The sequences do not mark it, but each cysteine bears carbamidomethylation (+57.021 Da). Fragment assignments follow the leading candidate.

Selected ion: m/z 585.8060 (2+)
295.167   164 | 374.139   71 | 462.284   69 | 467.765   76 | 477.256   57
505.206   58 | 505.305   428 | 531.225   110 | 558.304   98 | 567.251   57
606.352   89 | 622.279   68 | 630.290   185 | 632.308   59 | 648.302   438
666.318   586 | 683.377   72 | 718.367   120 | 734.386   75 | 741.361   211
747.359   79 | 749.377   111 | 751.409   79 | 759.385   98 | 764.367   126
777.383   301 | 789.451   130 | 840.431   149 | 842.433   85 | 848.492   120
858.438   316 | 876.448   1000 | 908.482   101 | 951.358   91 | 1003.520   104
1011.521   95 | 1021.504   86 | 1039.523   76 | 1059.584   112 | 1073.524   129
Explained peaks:
ion	m/z
y2	295.167
y4	505.305
y5	606.352
y9	908.482
b7	666.318
b9	876.448
b10	1039.523
b7-H2O	648.302
b9-H2O	858.438
b10-H2O	1021.504
a10	1011.521
Candidate peptides:
  VYGSGTTPLYL - almost certain, 99%
Mods: none; Precursor error: +0.5 ppm; Share of listed intensity explained: 52%; Cleavages seen: 5 of 10; Measured neutral mass: 1169.597 Da

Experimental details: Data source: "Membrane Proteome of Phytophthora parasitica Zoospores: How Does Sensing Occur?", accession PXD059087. Sample source (organism): Phytophthora nicotianae. Sample details: material: zoospore cell body membrane fraction; time: zoospore stage; medium: V8 liquid medium, then 2% water agar for 7 days, zoospores released in water; extract: membrane-enriched (Mem-PER), SDS-PAGE gel band in-gel tryptic digest. The protease used was trypsin. The instrument in this experiment was timsTOF Pro.